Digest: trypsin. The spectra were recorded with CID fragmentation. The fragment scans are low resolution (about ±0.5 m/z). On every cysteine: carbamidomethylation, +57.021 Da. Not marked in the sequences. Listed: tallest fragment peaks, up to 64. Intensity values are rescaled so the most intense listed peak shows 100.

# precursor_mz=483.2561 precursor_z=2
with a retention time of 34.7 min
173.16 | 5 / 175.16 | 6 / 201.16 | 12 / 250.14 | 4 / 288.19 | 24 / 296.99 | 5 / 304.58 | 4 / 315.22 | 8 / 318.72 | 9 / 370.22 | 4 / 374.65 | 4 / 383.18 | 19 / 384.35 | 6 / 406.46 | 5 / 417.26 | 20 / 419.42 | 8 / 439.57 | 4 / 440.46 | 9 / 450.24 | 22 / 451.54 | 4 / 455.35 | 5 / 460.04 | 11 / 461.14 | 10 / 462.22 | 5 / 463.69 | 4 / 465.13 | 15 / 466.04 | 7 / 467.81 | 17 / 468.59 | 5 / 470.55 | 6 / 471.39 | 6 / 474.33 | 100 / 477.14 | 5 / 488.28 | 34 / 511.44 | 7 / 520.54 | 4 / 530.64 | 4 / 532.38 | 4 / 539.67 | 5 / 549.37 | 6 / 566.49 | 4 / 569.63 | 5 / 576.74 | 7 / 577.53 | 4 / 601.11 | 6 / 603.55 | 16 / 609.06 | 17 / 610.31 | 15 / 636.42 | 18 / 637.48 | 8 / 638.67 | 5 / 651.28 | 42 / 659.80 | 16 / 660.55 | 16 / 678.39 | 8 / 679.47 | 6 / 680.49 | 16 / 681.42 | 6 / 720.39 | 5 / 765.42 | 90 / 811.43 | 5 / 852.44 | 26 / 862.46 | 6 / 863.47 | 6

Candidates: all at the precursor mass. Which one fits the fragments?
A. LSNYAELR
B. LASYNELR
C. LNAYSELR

The answer is LSNYAELR, option A. In terms of matched b and y ions, the counts are 12 for A, 6 for B and 7 for C.

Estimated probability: 0.99
Interpreted peaks:
- a2, 173.16
- y1, 175.16
- b2, 201.16
- y2, 288.19
- b3, 315.22
- y6++, 383.18
- y3, 417.26
- a4, 450.24
- precursor-H2O++, 474.33
- y4, 488.28
- b5, 549.37
- y5, 651.28
- b6, 678.39
- y6, 765.42
- y7, 852.44